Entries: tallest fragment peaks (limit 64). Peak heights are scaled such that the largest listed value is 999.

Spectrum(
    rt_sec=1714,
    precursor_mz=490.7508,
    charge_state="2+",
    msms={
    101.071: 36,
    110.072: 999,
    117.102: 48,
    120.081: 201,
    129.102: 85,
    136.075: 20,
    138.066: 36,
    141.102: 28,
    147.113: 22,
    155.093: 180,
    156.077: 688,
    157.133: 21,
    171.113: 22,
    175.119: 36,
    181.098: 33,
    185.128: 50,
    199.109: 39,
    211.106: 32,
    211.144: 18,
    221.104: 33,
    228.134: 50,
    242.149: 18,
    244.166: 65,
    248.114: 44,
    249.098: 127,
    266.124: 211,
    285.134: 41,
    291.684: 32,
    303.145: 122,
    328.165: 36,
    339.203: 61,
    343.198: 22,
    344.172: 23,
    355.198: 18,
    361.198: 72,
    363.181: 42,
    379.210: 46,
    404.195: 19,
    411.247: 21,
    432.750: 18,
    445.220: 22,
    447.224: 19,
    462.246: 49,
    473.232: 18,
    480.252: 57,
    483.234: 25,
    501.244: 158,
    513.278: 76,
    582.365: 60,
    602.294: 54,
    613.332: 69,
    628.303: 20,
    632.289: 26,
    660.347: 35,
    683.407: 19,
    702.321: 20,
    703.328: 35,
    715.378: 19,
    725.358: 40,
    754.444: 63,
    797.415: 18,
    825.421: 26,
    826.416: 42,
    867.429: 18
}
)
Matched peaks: y1 +H 156.077, y2 +F 303.145, y3 +T 404.195, y4 +P 501.244, y5 +T 602.294, y6 +I 715.378, b2 +HQ 266.124, b3 +I 379.210, b4 +T 480.252, b7 +PTF 825.421, y1-H2O 138.066, y2-H2O 285.134, y4-H2O 483.234, y7-NH3 826.416, b2-H2O 248.114, b2-NH3 249.098, b3-H2O 361.198, b4-H2O 462.246, b6-H2O 660.347, int(TP-CO) 171.113, int(TP-H2O) 181.098, int(TP) 199.109, int(QI) 242.149, int(QIT) 343.198, int(TPTF) 447.224, immonium Q 101.071, immonium H 110.072, immonium F 120.081
Putative peptide: HQITPTFH
Confidence: 0.99
Modified residues: none; Calculated mass: 979.4876 Da; Precursor error: -0.5 ppm; Cleavages seen: 6 of 7; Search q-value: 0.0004; From protein: Nuclear RNA export factor 2 (nxf2, Q9VV73); Protein's organism: Drosophila melanogaster; Termini: one end was not made by the enzyme; Order taken from the database: H1-Q2

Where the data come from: The sample comes from Drosophila melanogaster. Proteins were cut into peptides with trypsin. The measurements used Q Exactive as the mass spectrometer and HCD for fragmentation.